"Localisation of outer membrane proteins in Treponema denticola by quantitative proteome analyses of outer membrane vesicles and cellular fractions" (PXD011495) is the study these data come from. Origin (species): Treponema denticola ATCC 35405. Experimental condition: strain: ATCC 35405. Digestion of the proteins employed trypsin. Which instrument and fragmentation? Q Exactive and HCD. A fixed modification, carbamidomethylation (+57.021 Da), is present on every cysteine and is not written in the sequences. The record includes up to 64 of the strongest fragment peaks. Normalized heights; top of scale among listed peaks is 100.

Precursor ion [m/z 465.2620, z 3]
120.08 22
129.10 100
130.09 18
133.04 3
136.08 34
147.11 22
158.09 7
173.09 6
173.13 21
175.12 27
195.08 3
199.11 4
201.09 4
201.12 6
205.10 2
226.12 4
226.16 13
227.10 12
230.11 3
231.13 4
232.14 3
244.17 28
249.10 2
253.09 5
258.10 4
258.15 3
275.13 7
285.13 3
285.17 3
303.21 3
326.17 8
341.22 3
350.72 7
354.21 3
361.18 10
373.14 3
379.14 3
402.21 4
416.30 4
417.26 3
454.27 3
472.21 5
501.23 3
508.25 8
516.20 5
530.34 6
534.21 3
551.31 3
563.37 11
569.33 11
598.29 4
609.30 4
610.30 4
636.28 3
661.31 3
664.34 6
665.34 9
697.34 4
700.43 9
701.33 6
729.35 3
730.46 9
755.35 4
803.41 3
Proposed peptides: {"PKQEDVKPEVPK": "very strong"}
Theoretical neutral mass: 1392.7613 Da; Precursor error: +2.1 ppm; Explained intensity: 41%; Bond coverage: 7 of 11; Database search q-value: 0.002; Protein: Treponemal membrane protein, putative (TDE_2432, Q73JI6); Residues: 50-61; Observed mass: 1392.764 Da; Termini: one end was not made by the enzyme
Annotation: 129.10: y1-H2O; 244.17: y2; 147.11: y1; 130.09: y1-NH3; 226.16: b2; 569.33: y5; 326.17: PEV internal; 598.29: b5; 697.34: b6; 373.14: QED internal; 551.31: y5-H2O; 454.27: y4-H2O; 285.17: y5^2; 354.21: b3; 501.23: KQED internal